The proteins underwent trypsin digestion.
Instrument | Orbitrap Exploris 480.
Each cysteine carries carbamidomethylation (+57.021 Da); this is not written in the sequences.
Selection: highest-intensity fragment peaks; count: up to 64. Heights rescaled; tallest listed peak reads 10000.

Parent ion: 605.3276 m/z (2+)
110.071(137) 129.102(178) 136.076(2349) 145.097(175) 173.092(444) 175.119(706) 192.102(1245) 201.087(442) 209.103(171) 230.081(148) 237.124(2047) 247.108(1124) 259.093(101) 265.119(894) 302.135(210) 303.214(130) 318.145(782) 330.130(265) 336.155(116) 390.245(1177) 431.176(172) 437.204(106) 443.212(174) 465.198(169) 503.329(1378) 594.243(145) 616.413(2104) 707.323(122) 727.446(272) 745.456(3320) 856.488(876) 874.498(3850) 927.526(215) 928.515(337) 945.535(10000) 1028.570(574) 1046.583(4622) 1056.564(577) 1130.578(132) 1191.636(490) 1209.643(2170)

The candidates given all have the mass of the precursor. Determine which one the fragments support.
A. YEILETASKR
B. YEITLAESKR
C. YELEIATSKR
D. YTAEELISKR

D, which is YTAEELISKR.

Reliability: near certain, 99%
Fragment ions:
  175.119 y1
  303.214 y2
  390.245 y3
  503.329 y4
  616.413 y5
  745.456 y6
  874.498 y7
  945.535 y8
  1046.583 y9
  265.119 b2
  336.155 b3
  465.198 b4
  594.243 b5
  707.323 b6
  727.446 y6-H2O
  856.488 y7-H2O
  927.526 y8-H2O
  928.515 y8-NH3
  1028.570 y9-H2O
  247.108 b2-H2O
  318.145 b3-H2O
  237.124 a2
  437.204 a4
  1209.643 parent
  145.097 int. TA-CO
  173.092 int. TA
  201.087 int. AE
  259.093 int. EE
  302.135 int. TAE
  330.130 int. AEE
  431.176 int. TAEE
  443.212 int. AEEL
  136.076 immonium Y